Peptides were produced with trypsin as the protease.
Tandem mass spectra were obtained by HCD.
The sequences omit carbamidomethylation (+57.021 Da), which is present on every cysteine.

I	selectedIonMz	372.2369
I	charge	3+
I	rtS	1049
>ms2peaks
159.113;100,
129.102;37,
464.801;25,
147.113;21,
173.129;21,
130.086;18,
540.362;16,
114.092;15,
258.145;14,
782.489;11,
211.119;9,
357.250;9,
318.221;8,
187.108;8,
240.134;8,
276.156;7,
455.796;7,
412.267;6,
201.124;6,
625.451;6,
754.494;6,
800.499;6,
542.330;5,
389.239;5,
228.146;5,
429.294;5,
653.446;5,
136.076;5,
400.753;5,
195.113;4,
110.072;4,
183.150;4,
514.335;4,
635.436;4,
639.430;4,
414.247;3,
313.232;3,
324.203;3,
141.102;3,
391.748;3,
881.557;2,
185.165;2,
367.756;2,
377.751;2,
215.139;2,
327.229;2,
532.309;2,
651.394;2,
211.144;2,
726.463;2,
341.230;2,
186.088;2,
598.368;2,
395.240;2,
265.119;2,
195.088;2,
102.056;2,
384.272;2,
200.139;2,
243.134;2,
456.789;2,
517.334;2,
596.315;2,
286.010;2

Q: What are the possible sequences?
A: SVARIAKLEK (0.99)

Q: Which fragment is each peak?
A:
m/z 147.113: y1
m/z 276.156: y2
m/z 389.239: y3
m/z 517.334: y4
m/z 464.801: y8++
m/z 514.335: y9++
m/z 187.108: b2
m/z 258.145: b3
m/z 414.247: b4
m/z 598.368: b6
m/z 726.463: b7
m/z 129.102: y1-H2O
m/z 130.086: y1-NH3
m/z 455.796: y8-H2O++
m/z 240.134: b3-H2O
m/z 159.113: a2
m/z 200.139: internal AK
m/z 215.139: internal LE-CO
m/z 228.146: internal AR
m/z 243.134: internal LE
m/z 341.230: internal ARI
m/z 412.267: internal ARIA
m/z 102.056: imm(E)